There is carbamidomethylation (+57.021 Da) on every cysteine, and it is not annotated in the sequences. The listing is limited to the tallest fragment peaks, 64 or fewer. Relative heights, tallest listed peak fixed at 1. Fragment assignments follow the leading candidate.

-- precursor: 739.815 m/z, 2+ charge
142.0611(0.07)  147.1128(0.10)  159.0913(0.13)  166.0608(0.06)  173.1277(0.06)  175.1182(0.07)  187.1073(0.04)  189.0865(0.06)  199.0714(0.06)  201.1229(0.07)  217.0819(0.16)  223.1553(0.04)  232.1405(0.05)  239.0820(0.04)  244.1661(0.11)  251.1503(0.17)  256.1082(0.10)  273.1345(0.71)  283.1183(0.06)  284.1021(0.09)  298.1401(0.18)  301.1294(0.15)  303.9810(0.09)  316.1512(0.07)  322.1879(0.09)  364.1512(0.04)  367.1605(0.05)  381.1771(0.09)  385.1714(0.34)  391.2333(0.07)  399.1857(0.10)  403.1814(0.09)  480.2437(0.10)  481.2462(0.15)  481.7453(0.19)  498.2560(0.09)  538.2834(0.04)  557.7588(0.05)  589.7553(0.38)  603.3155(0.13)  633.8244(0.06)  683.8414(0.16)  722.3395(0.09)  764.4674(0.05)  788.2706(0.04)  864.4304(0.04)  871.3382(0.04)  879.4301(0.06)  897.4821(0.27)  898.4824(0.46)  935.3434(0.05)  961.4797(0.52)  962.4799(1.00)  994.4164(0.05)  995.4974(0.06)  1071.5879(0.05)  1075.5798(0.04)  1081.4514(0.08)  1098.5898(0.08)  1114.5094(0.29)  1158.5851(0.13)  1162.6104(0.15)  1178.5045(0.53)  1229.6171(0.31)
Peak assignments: 147.1128 y1 | 244.1661 y2 | 391.2333 y3 | 603.3155 y5 | 994.4164 y8 | 1081.4514 y9 | 1178.5045 y10 | 589.7553 y10(2+) | 301.1294 b2 | 1114.5094 y10-CH4SO | 557.7588 y10-CH4SO(2+) | 283.1183 b2-H2O | 284.1021 b2-NH3 | 273.1345 a2 | 159.0913 Imm-W
Potential peptides: {"NWPSDEM(ox)PDFPK": "99%"}
Chemical formula: C66H91N15O22S; Theoretical neutral mass: 1477.6184 Da; Explained intensity: 31%; Bonds covered: 7 of 11; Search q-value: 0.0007; Protein match: Rho GTPase activating protein 1 (ARHGAP1, A0AAA9SMB1); Protein's organism: Bos taurus

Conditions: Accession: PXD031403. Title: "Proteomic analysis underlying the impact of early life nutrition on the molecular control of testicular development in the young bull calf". Species: Bos taurus. Recorded for this sample: material: testes parenchyma. Proteins were digested with trypsin. Fragmentation by HCD; spectra measured on Q Exactive.